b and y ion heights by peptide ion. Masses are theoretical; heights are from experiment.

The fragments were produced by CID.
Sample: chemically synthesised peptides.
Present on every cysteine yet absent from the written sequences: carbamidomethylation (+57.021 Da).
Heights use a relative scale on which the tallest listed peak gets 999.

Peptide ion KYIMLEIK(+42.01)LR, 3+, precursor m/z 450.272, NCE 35
891.501: 40 (b7)
813.519: 10 (y6)
778.417: 709 (b6)
700.435: 240 (y5)
649.374: 470 (b5)
610.857: 70 (y9++)
587.849: 230 (b9++)
571.393: 859 (y4)
536.290: 569 (b4)
531.307: 579 (b8++)
529.326: 50 (y8++)
472.784: 50 (y7++)
458.309: 999 (y3)
407.263: 270 (y6++)
405.250: 210 (b3)
389.712: 739 (b6++)
350.721: 370 (y5++)
325.191: 210 (b5++)
292.166: 10 (b2)
288.203: 769 (y2)
286.200: 639 (y4++)
268.649: 30 (b4++)
229.658: 100 (y3++)
175.119: 170 (y1)

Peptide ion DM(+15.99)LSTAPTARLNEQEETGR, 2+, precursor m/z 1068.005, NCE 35
1416.679: 59 (b13)
1060.509: 118 (b10)
1010.492: 999 (y18++)
936.974: 59 (y17++)
880.432: 29 (y16++)
786.392: 59 (y14++)
719.332: 118 (y6)
462.231: 59 (y4)
333.188: 29 (y3)

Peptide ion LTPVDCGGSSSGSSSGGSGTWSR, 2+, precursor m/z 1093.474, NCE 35
1924.798: 10 (b21)
1775.689: 30 (y19)
1660.662: 70 (y18)
1500.631: 40 (y17)
1443.609: 20 (y16)
1386.588: 20 (y15)
1379.574: 20 (b15)
1299.556: 60 (y14)
1212.524: 50 (y13)
1205.510: 10 (b13)
1125.492: 50 (y12)
1068.470: 20 (y11)
1061.457: 20 (b11)
1036.932: 30 (y22++)
986.409: 999 (y21++)
981.438: 50 (y10)
974.425: 20 (b10)
894.406: 50 (y9)
888.348: 30 (y19++)
830.834: 20 (y18++)
807.374: 40 (y8)
750.353: 20 (y7)
606.299: 20 (y5)

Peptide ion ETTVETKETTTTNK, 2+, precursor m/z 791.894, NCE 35
1436.675: 70 (b13)
1352.690: 110 (y12)
1322.632: 70 (b12)
1251.643: 160 (y11)
1152.574: 979 (y10)
1120.537: 60 (b10)
1023.532: 999 (y9)
1019.489: 130 (b9)
922.484: 440 (y8)
918.441: 100 (b8)
794.389: 20 (y7)
727.373: 390 (y13++)
718.841: 70 (b13++)
676.849: 390 (y12++)
665.346: 300 (y6)
661.304: 50 (b6)
626.325: 240 (y11++)
576.791: 90 (y10++)
564.299: 180 (y5)
560.772: 20 (b10++)
560.256: 70 (b5)
512.269: 70 (y9++)
463.251: 130 (y4)
461.746: 20 (y8++)
431.214: 70 (b4)
395.203: 170 (b7++)
362.203: 210 (y3)
261.156: 90 (y2)
231.098: 30 (b2)

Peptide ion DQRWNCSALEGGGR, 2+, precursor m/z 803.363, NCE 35
1260.543: 30 (b10)
1206.532: 30 (y11)
1020.453: 10 (y10)
746.379: 999 (y8)
681.820: 10 (y12++)
346.183: 30 (y4)

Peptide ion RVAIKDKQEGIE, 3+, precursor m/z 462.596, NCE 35
818.389: 101 (y7)
703.362: 177 (y6)
683.420: 38 (b6)
619.864: 999 (b11++)
575.267: 25 (y5)
568.393: 126 (b5)
565.806: 38 (y10++)
563.322: 126 (b10++)
534.812: 164 (b9++)
530.288: 101 (y9++)
473.746: 25 (y8++)
470.290: 38 (b8++)
447.209: 190 (y4)
440.298: 291 (b4)
409.698: 38 (y7++)
406.261: 76 (b7++)
342.214: 417 (b6++)
327.214: 63 (b3)
318.166: 13 (y3)
284.700: 13 (b5++)
261.145: 25 (y2)
148.060: 177 (y1)

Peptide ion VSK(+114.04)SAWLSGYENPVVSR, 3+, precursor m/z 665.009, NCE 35
1436.680: 30 (b12)
1322.638: 50 (b11)
1193.595: 80 (b10)
1107.543: 240 (y10)
1030.532: 140 (b9)
1020.511: 370 (y9)
973.510: 220 (b8)
963.489: 240 (y8)
947.476: 130 (y16++)
909.955: 40 (b16++)
903.960: 260 (y15++)
886.478: 490 (b7)
866.439: 380 (b15++)
816.904: 190 (b14++)
800.426: 769 (y7)
782.891: 110 (y14++)
773.394: 420 (b6)
767.370: 160 (b13++)
739.375: 110 (y13++)
718.844: 300 (b12++)
703.857: 260 (y12++)
671.383: 649 (y6)
610.817: 529 (y11++)
597.301: 390 (b10++)
587.315: 260 (b5)
557.341: 999 (y5)
554.275: 500 (y10++)
516.278: 170 (b4)
515.769: 120 (b9++)
510.759: 290 (y9++)
487.259: 200 (b8++)
482.248: 180 (y8++)
460.288: 150 (y4)
443.743: 230 (b7++)
429.246: 380 (b3)
400.717: 100 (y7++)
387.201: 90 (b6++)
361.219: 260 (y3)
336.195: 130 (y6++)
294.161: 30 (b5++)
279.174: 170 (y5++)
262.151: 310 (y2)
258.642: 20 (b4++)
215.126: 20 (b3++)

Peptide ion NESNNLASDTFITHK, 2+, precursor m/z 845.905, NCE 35
1544.698: 40 (b14)
1447.718: 90 (y13)
1407.639: 30 (b13)
1360.686: 100 (y12)
1306.591: 90 (b12)
1246.643: 150 (y11)
1193.507: 30 (b11)
1132.600: 210 (y10)
1046.438: 30 (b10)
1019.516: 999 (y9)
948.479: 679 (y8)
945.391: 100 (b9)
861.446: 130 (y7)
830.364: 20 (b8)
788.884: 70 (y14++)
772.852: 20 (b14++)
746.420: 340 (y6)
743.332: 80 (b7)
724.362: 509 (y13++)
680.846: 90 (y12++)
672.295: 200 (b6)
645.372: 90 (y5)
623.825: 20 (y11++)
559.211: 50 (b5)
498.303: 80 (y4)
445.168: 10 (b4)
385.219: 150 (y3)
331.125: 10 (b3)
284.172: 30 (y2)
244.093: 10 (b2)

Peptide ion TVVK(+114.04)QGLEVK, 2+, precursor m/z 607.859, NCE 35
1068.605: 130 (b9)
1014.594: 200 (y8)
969.536: 90 (b8)
915.526: 200 (y7)
840.494: 70 (b7)
727.410: 20 (b6)
673.388: 200 (y6)
670.388: 80 (b5)
557.335: 30 (y9++)
545.329: 150 (y5)
542.330: 110 (b4)
507.801: 999 (y8++)
488.308: 50 (y4)
458.267: 90 (y7++)
375.224: 60 (y3)
300.192: 40 (b3)
246.181: 80 (y2)
201.123: 60 (b2)

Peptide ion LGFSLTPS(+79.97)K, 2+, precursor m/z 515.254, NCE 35
916.418: 220 (y8)
883.396: 60 (b8)
859.396: 370 (y7)
716.398: 20 (b7)
712.328: 809 (y6)
625.296: 330 (y5)
619.345: 799 (b6)
518.297: 50 (b5)
458.712: 160 (y8++)
430.202: 639 (y7++)
411.164: 999 (y3)
405.213: 360 (b4)
318.181: 360 (b3)
314.111: 410 (y2)
313.151: 889 (y5++)
256.609: 20 (y4++)
171.113: 310 (b2)
147.113: 30 (y1)

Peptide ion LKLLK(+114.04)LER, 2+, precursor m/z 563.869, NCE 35
1013.647: 10 (y7)
952.619: 100 (b7)
885.552: 999 (y6)
823.576: 90 (b6)
772.468: 450 (y5)
710.492: 110 (b5)
659.383: 320 (y4)
507.327: 480 (y7++)
476.813: 20 (b7++)
468.354: 80 (b4)
443.279: 40 (y6++)
417.246: 160 (y3)
386.737: 10 (y5++)
355.750: 30 (b5++)
355.270: 140 (b3)
304.162: 80 (y2)
242.186: 170 (b2)
175.119: 70 (y1)

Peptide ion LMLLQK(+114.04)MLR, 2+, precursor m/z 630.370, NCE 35
1146.649: 20 (y8)
1085.621: 350 (b8)
1015.608: 529 (y7)
972.537: 180 (b7)
902.524: 709 (y6)
841.496: 240 (b6)
789.440: 999 (y5)
661.381: 619 (y4)
599.359: 170 (b5)
573.828: 519 (y8++)
543.314: 30 (b8++)
508.308: 929 (y7++)
486.772: 30 (b7++)
471.300: 220 (b4)
451.766: 170 (y6++)
419.243: 350 (y3)
395.224: 90 (y5++)
358.216: 440 (b3)
288.203: 220 (y2)
245.132: 400 (b2)

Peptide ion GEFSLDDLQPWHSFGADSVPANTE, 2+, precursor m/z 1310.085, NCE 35
1989.861: 50 (b18)
1970.888: 50 (y18)
1902.829: 140 (b17)
1855.861: 30 (y17)
1787.802: 120 (b16)
1742.777: 20 (y16)
1716.765: 20 (b15)
1659.744: 190 (b14)
1614.718: 519 (y15)
1517.666: 20 (y14)
1512.675: 60 (b13)
1425.643: 50 (b12)
1331.586: 50 (y13)
1236.559: 100 (b23++)
1217.053: 40 (y22++)
1194.527: 80 (y12)
1186.035: 130 (b22++)
1129.013: 10 (b21++)
1102.505: 30 (b10)
1100.003: 30 (y20++)
1044.969: 20 (b19++)
1005.452: 110 (b9)
995.434: 20 (b18++)
960.427: 60 (y10)
951.918: 30 (b17++)
877.394: 60 (b8)
832.368: 20 (y8)
830.376: 20 (b14++)
764.310: 30 (b7)
759.336: 30 (y14++)
717.341: 40 (y7)
649.283: 20 (b6)
630.309: 30 (y6)
531.241: 999 (y5)
421.172: 10 (b4)